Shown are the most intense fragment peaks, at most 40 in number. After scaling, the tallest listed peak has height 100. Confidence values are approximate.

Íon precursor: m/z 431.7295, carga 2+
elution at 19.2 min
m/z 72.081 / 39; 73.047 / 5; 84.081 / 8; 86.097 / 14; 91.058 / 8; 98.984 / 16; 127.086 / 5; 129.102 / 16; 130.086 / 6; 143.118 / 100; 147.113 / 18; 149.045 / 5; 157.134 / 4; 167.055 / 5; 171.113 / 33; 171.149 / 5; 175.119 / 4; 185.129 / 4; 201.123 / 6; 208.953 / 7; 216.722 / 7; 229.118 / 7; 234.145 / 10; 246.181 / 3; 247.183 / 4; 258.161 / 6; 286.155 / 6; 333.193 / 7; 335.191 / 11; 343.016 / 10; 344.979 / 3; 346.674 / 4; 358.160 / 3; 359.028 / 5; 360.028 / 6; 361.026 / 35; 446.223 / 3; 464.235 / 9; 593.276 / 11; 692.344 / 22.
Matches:
#1 AVVEETSK: 99%
Chemical formula: C36H63N9O15; Explained intensity: 64%; Backbone bonds with an ion: 6 of 7; Species: Mus musculus; Neutral mass: 861.444 Da; Order not fixed by the main ion series: A1-V2
Fragment assignments: 143.118 a2, 72.081 imm V, 171.113 b2, 692.344 y6, 147.113 y1, 129.102 y1-H2O, 593.276 y5, 335.191 y3, 234.145 y2, 464.235 y4, 84.081 imm K-NH3, 229.118 internal VE, 130.086 y1-NH3, 201.123 internal VE-CO, 346.674 y6++, 358.160 internal VEE, 446.223 y4-H2O

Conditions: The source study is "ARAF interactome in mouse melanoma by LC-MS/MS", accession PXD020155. The biological source of the sample is Mus musculus. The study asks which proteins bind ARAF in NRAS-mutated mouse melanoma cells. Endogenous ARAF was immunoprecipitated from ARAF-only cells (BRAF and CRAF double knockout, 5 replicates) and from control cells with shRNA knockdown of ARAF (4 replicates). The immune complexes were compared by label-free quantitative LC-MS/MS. Sample details: strain: NRAS-mutated mouse melanoma cells; material: cultured melanoma cells; medium: HAM F-12 with 10% fetal bovine serum; extract: anti-ARAF immunoprecipitation, on-bead tryptic digest. Proteins were proteolysed with trypsin. Spectra were recorded on Q Exactive HF-X using HCD fragmentation.